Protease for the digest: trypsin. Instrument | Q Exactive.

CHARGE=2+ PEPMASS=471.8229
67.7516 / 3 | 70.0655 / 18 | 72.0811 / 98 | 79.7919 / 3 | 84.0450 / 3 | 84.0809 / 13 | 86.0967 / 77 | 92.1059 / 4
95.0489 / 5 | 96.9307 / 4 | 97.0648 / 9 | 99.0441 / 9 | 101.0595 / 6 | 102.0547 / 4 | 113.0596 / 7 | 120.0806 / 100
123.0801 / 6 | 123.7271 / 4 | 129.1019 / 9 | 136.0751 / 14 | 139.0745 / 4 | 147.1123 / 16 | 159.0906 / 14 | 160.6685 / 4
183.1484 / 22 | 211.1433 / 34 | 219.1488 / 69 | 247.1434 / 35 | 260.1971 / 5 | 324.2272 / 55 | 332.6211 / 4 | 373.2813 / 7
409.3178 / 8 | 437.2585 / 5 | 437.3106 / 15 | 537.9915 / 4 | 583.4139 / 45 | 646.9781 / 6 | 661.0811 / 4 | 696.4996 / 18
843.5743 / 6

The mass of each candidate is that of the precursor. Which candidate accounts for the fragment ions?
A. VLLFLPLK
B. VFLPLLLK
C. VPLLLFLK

VFLPLLLK, option B. How many b and y ions does each candidate match? 3 for A, 7 for B and 3 for C.

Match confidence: near certain, 99%
Fragment assignments:
immonium P: 70.0655
immonium V: 72.0811
immonium K-NH3: 84.0809
immonium L/I: 86.0967
immonium F: 120.0806
y1-H2O: 129.1019
y1: 147.1123
internal LP-CO: 183.1484
internal LP: 211.1433
a2: 219.1488
b2: 247.1434
y2: 260.1971
internal LPL: 324.2272
y3: 373.2813
internal LPLL: 437.3106
y5: 583.4139
y6: 696.4996
y7: 843.5743